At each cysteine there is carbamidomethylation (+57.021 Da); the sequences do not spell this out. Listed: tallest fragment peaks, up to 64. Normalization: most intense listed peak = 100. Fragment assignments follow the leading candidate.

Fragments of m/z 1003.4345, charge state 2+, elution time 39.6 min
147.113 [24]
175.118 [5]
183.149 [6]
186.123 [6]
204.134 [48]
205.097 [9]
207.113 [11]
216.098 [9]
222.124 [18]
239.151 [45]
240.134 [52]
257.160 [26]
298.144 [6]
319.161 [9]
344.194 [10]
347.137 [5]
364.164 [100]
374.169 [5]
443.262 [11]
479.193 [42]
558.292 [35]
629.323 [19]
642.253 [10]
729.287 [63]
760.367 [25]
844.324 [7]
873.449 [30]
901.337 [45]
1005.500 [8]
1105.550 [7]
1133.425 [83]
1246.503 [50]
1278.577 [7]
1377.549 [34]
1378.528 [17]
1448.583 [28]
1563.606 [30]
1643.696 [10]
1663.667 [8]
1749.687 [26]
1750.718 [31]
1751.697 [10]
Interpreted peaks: y1 +K (147.113), y2 +G (204.134), y3 +C (364.164), y4 +D (479.193), y5 +Y (642.253), y6 +S (729.287), y7 +D (844.324), y8 +G (901.337), y10 +MT (1133.425), y11 +L (1246.503), y12 +M (1377.549), y13 +A (1448.583), y14 +D (1563.606), y16 +SV (1749.687), b2 +KQ (257.160), b3 +S (344.194), b4 +V (443.262), b5 +D (558.292), b6 +A (629.323), b7 +M (760.367), b8 +L (873.449), b10 +MT (1105.550), y2-H2O (186.123), y3-NH3 (347.137), b2-H2O (239.151), b2-NH3 (240.134), int. QS (216.098)
Best hit: KQSVDAMLMTGDSYDCGK
Confidence: 99%
Close rivals: none close
Molecular formula: C81H132N22O31S3 | Theoretical neutral mass: 2004.8591 Da | Mass error: -2.3 ppm | Matched intensity: 84% | Bonds covered: 15 of 17 | Species: Escherichia coli | Precursor neutral mass: 2004.854 Da

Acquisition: The sample derives from Escherichia coli. Sample details: run type: fraction series; material: cells; pool: peptides of all growth temperatures (37°C and 42°C); extract: high pH reversed-phase peptide fraction. Proteins were subjected to digestion with trypsin. Instrument of acquisition: Q Exactive.